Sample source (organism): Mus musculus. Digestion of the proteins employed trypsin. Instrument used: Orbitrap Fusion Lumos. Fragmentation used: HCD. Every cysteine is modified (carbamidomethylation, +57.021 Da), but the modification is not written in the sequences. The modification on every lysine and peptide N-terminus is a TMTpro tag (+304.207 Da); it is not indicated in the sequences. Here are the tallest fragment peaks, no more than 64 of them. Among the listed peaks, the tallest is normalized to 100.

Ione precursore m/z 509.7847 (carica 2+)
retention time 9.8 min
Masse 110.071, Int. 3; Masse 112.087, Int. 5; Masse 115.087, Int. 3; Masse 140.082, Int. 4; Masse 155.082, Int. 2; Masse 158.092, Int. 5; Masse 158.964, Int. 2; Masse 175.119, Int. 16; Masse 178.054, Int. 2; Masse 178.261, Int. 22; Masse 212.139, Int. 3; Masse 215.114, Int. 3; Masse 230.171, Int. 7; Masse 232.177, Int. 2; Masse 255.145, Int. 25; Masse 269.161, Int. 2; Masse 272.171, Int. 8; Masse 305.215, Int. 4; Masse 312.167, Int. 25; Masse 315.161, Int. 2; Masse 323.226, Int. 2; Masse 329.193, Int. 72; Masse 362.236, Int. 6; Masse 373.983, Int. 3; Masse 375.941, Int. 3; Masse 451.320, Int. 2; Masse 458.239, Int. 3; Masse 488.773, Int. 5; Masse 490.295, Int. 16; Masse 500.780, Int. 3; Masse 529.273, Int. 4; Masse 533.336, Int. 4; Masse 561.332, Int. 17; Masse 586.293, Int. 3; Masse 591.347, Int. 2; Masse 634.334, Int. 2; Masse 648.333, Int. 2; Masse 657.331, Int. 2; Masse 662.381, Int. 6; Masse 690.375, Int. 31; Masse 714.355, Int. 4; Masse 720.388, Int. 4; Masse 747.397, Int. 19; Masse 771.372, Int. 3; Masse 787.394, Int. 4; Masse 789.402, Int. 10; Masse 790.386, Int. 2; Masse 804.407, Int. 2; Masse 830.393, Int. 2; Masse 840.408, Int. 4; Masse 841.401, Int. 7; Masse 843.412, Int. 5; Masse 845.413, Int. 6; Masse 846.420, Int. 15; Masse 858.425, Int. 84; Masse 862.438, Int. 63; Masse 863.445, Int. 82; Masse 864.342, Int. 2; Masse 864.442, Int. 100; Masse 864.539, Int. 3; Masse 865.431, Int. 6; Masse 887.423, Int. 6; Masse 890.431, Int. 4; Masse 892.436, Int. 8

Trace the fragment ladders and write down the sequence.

From precursor m/z 509.7847 and charge 2+, the neutral mass comes to 1017.555 Da.

y ions read from the C-terminal end; the starting point is water plus a proton (19.018):
y1 175.119: +156.101 = R
y2 272.171: +97.052 = P
y3 329.193: +57.022 = G
y4 458.239: +129.046 = E
y5 529.273: +71.034 = A
y6 657.331: +128.058 = Q
From the last y ion to the whole peptide (MH+): 361.23 = G with the terminal +304.21

Series: b; read from: N-terminus; start: a proton (1.007):
b1 362.236: +361.229 = G with the terminal +304.21
b2 490.295: +128.059 = Q
b3 561.332: +71.037 = A
b4 690.375: +129.043 = E
b5 747.397: +57.022 = G
MH+ - H2O - last b ion: 253.15 = a gap that may be P + R (this step gives no order)

The spectrum matches GQAEGPR, whose calculated mass is 1017.553 Da.

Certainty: 99%
Explained peaks:
- immonium R-NH3, 112.09
- y1-NH3, 158.09
- y1, 175.12
- y2-NH3, 255.15
- y2, 272.17
- cleaved tag, 305.22
- y3-NH3, 312.17
- y3, 329.19
- b1, 362.24
- y4, 458.24
- b2, 490.30
- prec-H2O²⁺, 500.78
- y5, 529.27
- a3, 533.34
- b3, 561.33
- y6, 657.33
- a4, 662.38
- b4, 690.38
- b5, 747.40